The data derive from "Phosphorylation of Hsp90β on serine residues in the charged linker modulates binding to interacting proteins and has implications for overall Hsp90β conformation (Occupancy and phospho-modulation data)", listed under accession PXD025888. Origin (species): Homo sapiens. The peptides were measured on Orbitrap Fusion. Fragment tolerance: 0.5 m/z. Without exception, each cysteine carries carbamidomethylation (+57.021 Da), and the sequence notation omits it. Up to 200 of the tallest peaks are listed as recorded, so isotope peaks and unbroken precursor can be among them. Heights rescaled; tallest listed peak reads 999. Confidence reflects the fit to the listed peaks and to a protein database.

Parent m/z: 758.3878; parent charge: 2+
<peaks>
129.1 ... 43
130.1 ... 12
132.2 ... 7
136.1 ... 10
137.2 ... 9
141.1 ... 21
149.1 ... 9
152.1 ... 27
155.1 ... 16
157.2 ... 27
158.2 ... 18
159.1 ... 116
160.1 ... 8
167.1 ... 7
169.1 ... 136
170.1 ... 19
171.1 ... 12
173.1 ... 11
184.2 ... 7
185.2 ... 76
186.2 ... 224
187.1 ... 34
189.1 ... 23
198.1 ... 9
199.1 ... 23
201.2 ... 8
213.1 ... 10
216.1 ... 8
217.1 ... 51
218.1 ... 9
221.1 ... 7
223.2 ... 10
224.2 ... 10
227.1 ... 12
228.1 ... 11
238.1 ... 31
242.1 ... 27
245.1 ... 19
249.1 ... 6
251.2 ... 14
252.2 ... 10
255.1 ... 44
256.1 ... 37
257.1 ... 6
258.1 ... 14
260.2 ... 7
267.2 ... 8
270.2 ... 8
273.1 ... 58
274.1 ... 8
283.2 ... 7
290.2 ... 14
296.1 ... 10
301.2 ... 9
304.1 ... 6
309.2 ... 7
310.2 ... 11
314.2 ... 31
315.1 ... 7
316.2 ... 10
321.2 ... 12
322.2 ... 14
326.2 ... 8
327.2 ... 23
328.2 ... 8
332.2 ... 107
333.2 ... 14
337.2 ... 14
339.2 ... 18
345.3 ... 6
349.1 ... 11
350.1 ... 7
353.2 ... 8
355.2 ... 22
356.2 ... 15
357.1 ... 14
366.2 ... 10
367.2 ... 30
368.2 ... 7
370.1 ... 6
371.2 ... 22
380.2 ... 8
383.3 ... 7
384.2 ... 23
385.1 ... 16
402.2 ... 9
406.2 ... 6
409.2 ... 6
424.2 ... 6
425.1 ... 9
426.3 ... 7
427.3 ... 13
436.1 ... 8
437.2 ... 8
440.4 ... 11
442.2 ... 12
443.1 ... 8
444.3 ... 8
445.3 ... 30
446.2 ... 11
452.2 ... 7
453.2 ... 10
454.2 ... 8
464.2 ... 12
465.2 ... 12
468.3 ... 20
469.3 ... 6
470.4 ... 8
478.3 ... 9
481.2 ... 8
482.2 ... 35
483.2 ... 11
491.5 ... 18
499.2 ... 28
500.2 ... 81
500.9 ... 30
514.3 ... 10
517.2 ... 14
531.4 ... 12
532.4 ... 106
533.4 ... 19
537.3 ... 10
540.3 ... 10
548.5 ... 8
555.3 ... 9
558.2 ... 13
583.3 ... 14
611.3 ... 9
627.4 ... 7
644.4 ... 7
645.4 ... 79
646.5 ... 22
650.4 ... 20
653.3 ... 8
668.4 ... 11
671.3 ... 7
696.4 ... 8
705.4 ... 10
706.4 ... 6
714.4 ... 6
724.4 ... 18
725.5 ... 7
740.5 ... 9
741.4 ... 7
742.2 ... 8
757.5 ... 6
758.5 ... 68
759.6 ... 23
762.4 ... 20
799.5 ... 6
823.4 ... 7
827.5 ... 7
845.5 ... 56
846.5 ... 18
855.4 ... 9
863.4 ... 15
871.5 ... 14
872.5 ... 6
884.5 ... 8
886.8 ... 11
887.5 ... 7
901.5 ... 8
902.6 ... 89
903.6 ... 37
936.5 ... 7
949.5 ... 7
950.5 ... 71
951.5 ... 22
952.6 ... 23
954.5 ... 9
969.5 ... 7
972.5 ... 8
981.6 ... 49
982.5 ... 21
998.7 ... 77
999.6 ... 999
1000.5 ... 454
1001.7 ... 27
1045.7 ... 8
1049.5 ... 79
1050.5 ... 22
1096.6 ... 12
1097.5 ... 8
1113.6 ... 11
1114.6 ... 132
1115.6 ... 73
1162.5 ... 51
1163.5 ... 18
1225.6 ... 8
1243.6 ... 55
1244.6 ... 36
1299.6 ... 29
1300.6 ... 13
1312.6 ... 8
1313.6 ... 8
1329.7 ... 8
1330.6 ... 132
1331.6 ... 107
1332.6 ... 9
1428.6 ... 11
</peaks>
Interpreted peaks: y1 +R(+10.01) at 185.2; y2 +F at 332.2; y3 +L at 445.3; y4 +S at 532.4; y5 +L at 645.4; y7 +SL at 845.5; y8 +G at 902.6; y9 +P at 999.6; y10 +D at 1114.6; y11 +E at 1243.6; y12 +S at 1330.6; b2 +GQ at 186.2; b3 +S at 273.1; y2-H2O at 314.2; y9-H2O at 981.6; b2-NH3 at 169.1; b3-H2O at 255.1; b4-H2O at 384.2; b5-H2O at 499.2; b5-NH3 or y9^2 at 500.2; y3 M+1 at 446.2; y4 M+1 at 533.4; y5 M+1 at 646.5; y7 M+1 at 846.5; y8 M+1 at 903.6; y9 M+1 at 1000.5; y10 M+1 at 1115.6; y11 M+1 at 1244.6
Rank 1: GQSEDPGSLLSLFR(+10.01)
Conf.: 99%
Alternative assignments: -
Precursor error: +0.4 ppm; Intensity explained: 55%; Backbone bonds with an ion: 11 of 13; Taxon: Homo sapiens; Measured neutral mass: 1514.761 Da; Stretches of unproven order: G1-Q2, S8-L9